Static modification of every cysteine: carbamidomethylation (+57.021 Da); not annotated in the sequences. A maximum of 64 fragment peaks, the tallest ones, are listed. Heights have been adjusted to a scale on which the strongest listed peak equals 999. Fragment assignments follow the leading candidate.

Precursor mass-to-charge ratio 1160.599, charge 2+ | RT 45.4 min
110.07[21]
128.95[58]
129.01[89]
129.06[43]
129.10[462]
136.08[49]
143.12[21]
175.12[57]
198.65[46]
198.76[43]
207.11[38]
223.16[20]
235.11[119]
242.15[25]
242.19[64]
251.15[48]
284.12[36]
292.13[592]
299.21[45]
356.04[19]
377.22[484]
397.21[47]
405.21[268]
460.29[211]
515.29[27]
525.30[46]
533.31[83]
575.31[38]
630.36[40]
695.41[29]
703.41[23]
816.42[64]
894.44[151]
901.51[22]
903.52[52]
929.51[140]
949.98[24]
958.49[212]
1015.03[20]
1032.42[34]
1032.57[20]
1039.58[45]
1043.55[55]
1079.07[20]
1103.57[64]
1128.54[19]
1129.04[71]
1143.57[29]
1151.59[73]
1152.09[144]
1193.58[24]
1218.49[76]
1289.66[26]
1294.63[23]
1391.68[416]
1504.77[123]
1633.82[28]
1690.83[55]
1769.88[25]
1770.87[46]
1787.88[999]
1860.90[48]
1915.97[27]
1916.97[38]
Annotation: no ion series assigned
Suggested sequence: unassigned
Neutral mass: 2319.183 Da

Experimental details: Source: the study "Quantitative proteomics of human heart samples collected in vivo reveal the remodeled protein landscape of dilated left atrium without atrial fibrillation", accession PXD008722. In terms of species, the sample is from Homo sapiens. Sample conditions: material: right atrium biopsy; clinical group: mitral valve regurgitation; fraction: 8. The proteins had been digested by trypsin. Acquisition: HCD on Q Exactive.